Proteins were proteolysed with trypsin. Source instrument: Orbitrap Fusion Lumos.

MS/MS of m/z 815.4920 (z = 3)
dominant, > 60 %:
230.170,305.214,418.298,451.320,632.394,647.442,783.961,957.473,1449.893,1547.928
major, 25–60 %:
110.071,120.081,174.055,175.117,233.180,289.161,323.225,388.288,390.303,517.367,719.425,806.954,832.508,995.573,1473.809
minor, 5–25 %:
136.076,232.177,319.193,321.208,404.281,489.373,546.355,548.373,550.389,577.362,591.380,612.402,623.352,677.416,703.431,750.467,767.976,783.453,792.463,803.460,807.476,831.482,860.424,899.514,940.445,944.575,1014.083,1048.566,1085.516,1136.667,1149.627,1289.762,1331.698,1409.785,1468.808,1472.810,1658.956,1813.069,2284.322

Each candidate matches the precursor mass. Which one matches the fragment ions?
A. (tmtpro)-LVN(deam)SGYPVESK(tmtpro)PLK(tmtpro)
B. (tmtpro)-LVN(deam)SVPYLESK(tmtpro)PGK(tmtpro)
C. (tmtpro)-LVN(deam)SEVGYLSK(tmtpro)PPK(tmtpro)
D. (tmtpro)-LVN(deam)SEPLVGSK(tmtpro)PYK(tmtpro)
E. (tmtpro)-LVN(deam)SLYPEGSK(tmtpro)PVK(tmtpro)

(E)

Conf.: confident, 99%
Matched peaks: 136.076 immonium Y, 305.214 whole tag, 390.303 a1, 418.298 b1, 451.320 y1, 489.373 a2, 517.367 b2, 550.389 y2, 577.362 int(GSK(tmtpro)), 612.402 y6^2, 632.394 b3, 647.442 y3, 719.425 b4, 803.460 int(PEGSK(tmtpro)), 832.508 b5, 899.514 b11^2, 995.573 b6, 1014.083 y13^2, 1449.893 y8, 1813.069 y11